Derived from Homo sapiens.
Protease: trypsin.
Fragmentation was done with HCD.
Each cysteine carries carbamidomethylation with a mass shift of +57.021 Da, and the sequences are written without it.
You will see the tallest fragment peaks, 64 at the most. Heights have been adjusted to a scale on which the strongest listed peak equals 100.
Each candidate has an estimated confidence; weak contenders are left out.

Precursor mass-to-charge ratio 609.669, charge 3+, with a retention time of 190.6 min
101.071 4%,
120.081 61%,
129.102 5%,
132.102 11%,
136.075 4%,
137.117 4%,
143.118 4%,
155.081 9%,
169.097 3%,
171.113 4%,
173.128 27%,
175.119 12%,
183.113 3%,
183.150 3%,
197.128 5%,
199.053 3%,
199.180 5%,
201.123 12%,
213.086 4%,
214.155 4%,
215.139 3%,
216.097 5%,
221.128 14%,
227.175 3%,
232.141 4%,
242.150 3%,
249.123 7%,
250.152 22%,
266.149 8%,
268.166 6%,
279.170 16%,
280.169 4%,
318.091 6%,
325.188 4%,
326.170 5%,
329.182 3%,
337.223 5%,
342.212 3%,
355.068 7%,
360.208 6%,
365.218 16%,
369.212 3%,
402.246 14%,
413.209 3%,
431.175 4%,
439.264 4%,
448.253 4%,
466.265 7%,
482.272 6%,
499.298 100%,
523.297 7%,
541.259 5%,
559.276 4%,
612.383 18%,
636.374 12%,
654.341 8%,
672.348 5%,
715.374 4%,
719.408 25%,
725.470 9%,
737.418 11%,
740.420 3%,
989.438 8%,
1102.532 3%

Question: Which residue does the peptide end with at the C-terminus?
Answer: Arginine, R.

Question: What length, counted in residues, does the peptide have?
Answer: 17 residues.

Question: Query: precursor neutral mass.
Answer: The calculation (m/z − 1.00728) × 3 returns 1825.985 Da.

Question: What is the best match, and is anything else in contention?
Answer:
* ETLSQISDDLLIPGLGR | very strong

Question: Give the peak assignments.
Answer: {"175.119": "y1", "232.141": "y2", "402.246": "y4", "499.298": "y5", "250.152": "y5(2+)", "612.383": "y6", "725.470": "y7", "559.276": "b5", "672.348": "b6", "989.438": "b9", "1102.532": "b10", "482.272": "y5-NH3", "213.086": "b2-H2O", "326.170": "b3-H2O", "413.209": "b4-H2O", "541.259": "b5-H2O", "654.341": "b6-H2O", "268.166": "int. IPG", "318.091": "int. SDD", "325.188": "int. PGLG", "329.182": "int. LSQ", "431.175": "int. ISDD", "101.071": "imm. Q"}

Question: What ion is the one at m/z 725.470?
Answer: m/z: 725.470 | Ion: y7 | Description: the last 7 residues (LIPGLGR), charge 1+

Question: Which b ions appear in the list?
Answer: b5, b6, b9 and b10.